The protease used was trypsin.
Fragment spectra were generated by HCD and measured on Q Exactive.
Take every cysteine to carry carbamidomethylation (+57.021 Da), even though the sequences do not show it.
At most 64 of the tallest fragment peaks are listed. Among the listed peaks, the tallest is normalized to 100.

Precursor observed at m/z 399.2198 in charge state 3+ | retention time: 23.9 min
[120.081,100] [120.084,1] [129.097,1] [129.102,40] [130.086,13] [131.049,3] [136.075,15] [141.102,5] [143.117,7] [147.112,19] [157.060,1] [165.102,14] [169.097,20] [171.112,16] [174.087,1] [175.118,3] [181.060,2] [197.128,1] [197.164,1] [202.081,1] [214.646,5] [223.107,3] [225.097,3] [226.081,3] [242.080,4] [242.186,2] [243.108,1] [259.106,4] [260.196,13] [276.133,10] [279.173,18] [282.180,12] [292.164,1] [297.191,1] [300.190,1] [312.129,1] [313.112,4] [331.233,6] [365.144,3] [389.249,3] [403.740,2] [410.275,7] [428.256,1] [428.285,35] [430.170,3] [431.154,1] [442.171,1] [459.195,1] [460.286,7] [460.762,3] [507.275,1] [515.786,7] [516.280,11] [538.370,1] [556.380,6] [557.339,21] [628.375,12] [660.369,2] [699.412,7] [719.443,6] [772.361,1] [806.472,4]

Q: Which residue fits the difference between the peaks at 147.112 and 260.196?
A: A difference of 113.084 is observed; it matches leucine or isoleucine (L/I), residue mass 113.084.

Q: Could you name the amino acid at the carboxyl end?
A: Lysine, symbol K.

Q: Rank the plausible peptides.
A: FQNSYKPALK
Match confidence: 0.99

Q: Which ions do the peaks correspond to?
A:
120.081: imm. F
129.102: y1-H2O
130.086: y1-NH3
136.075: imm. Y
141.102: int. PA-CO
147.112: y1
169.097: int. PA
174.087: int. NS-CO
202.081: int. NS
214.646: y4++
242.186: y2-H2O
243.108: int. QN
259.106: b2-NH3
260.196: y2
276.133: b2
282.180: int. PAL
292.164: int. YK
297.191: int. KPA
331.233: y3
365.144: int. NSY
403.740: y7++
410.275: y4-H2O
428.285: y4
459.195: b4-H2O
460.762: y8++
515.786: y9-H2O++
516.280: y9-NH3++
556.380: y5
719.443: y6
806.472: y7

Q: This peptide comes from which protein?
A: Nucleoporin POM152 (POM152, P39685), residues 876 to 885.